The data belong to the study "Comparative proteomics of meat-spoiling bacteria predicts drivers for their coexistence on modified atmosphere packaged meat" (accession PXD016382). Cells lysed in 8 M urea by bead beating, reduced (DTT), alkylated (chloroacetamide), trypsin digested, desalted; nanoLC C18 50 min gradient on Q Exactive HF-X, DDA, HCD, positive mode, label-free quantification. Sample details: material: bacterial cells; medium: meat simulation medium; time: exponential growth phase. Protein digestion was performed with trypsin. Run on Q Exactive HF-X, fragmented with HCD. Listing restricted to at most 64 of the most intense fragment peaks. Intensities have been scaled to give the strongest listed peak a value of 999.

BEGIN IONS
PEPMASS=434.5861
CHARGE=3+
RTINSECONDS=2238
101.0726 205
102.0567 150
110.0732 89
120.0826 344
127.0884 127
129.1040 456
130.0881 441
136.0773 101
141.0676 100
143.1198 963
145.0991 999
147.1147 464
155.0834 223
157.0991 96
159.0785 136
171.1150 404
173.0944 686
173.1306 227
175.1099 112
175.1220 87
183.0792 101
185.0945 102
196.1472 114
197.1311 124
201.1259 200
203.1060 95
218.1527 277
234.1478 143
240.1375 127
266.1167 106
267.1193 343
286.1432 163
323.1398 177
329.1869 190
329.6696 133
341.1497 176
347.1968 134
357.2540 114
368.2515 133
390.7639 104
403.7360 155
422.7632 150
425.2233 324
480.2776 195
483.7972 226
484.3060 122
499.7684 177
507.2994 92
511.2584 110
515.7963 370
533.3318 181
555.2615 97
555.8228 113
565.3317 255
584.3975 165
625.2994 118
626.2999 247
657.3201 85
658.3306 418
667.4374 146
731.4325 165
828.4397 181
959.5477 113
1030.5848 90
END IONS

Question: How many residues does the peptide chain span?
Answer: Number of residues: 12.

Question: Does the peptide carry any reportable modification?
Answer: Yes, this peptide carries oxidation on M7.

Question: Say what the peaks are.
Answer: 129.1040 (y1-H2O), 130.0881 (y1-NH3), 145.0991 (a2), 147.1147 (y1), 155.0834 (b2-H2O), 173.0944 (b2), 286.1432 (internal-VAD), 357.2540 (y3), 390.7639 (y7-CH4SO^2), 422.7632 (y7^2), 480.2776 (y8^2), 483.7972 (y9-CH4SO^2), 515.7963 (y9^2), 533.3318 (y10-CH4SO^2), 565.3317 (y10^2), 584.3975 (y5), 667.4374 (y6-CH4SO), 731.4325 (y6), 959.5477 (y8), 1030.5848 (y9)

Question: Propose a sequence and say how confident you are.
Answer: TAVADLM[Oxidation]ARPLK
How sure: very high

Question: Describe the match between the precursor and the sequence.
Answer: The computed m/z is 434.5797; the error is therefore +14.7 ppm.

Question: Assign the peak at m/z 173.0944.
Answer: m/z 173.0944: b2, the first 2 residues (TA), charge 1+.

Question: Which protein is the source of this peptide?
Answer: Glycerol-3-phosphate dehydrogenase [NAD(P)+] (gpsA, A0AB35FYB6, Leuconostoc gelidum), residues 322 to 333; the same sequence is also encoded elsewhere (other genes: 1).

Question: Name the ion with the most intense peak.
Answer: m/z 145.0991 is identified as a2, representing the first 2 residues (TA), charge 1+, minus CO.